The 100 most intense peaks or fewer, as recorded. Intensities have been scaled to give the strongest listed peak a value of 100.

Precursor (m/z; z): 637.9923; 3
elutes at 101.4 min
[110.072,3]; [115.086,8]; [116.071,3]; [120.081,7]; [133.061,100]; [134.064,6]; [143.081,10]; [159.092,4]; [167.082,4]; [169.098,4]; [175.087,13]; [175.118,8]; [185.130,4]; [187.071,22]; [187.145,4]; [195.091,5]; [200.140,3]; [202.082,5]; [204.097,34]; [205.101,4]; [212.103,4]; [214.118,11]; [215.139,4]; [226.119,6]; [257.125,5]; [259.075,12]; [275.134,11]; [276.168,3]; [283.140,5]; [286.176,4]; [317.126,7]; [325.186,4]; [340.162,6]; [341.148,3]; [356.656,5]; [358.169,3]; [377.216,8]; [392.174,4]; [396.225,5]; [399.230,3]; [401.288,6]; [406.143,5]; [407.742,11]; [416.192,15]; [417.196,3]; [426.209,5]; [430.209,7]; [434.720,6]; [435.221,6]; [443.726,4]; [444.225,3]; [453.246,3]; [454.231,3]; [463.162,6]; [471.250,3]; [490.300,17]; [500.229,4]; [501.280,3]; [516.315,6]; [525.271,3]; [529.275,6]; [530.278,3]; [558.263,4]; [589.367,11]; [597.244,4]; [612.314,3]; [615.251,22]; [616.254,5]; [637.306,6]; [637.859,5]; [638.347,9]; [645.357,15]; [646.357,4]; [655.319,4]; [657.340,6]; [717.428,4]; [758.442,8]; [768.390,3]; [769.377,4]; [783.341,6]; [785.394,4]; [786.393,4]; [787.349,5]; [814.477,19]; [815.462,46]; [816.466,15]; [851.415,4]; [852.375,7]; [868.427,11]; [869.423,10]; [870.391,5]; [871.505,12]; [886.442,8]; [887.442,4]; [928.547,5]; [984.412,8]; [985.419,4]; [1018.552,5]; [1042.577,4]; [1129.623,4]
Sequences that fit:
  GHSFADPASNLGLEDIIR [99%]
Mods: none
Chemical formula: C83H130N24O28
Calculated mass: 1910.9486 Da
Mass error: +3.4 ppm
Cleavages seen: 13 of 17
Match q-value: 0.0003
Stretches of unproven order: G1-H2, S3-A5
Fragment annotation: 110.07: immonium H, 120.08: immonium F, 175.12: y_1, 195.09: b_2, 356.66: b_7^2+, 392.17: b_8^2+, 399.23: y_7-H2O^2+, 401.29: y_3, 500.23: b_5, 516.32: y_4, 597.24: b_6-H2O, 615.25: b_6, 616.25: b_6 iso1, 645.36: y_5, 646.36: y_5 iso1, 758.44: y_6, 783.34: b_8, 815.46: y_7, 816.47: y_7 iso1, 928.55: y_8, 984.41: b_10, 985.42: b_10 iso1, 1042.58: y_9, 1129.62: y_10

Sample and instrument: The protease used was trypsin. Fragmentation | HCD.